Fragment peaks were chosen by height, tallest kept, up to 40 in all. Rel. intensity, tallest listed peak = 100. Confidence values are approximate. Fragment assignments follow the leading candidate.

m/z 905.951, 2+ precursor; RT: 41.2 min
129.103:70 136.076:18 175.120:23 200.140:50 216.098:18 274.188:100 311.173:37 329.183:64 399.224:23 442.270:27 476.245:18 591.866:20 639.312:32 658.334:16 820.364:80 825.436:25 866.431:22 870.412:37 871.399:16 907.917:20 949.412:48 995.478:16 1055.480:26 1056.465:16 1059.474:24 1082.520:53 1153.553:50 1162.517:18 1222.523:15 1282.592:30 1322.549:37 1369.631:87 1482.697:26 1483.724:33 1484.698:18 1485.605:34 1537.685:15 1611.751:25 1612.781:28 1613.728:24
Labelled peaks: 136.076 Y immonium; 175.120 y1; 200.140 b2; 274.188 y2; 311.173 b3-H2O; 329.183 b3; 442.270 b4; 476.245 y4; 639.312 y5; 658.334 b6; 866.431 y7; 870.412 y15²⁺; 995.478 y8; 1082.520 y9; 1153.553 y10; 1282.592 y11; 1369.631 y12; 1482.697 y13; 1537.685 b14; 1611.751 y14
Candidates: {"AKEISEASENIYSDVR": "almost certain, 99%"}
Modifications: none
Bond coverage: 13 of 15
Measured neutral mass: 1809.887 Da

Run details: Sample organism: Homo sapiens. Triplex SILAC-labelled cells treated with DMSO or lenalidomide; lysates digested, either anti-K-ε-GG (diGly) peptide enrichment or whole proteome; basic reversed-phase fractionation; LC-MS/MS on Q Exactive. Sample details: extract: whole proteome; method: triplex SILAC (light/medium/heavy), basic reversed-phase fractionation, Q Exactive; silac mix: light DMSO, medium lenalidomide 1 uM, heavy lenalidomide 10 uM; fraction: 14. Digestion of the proteins employed trypsin. Fragmentation technique: HCD.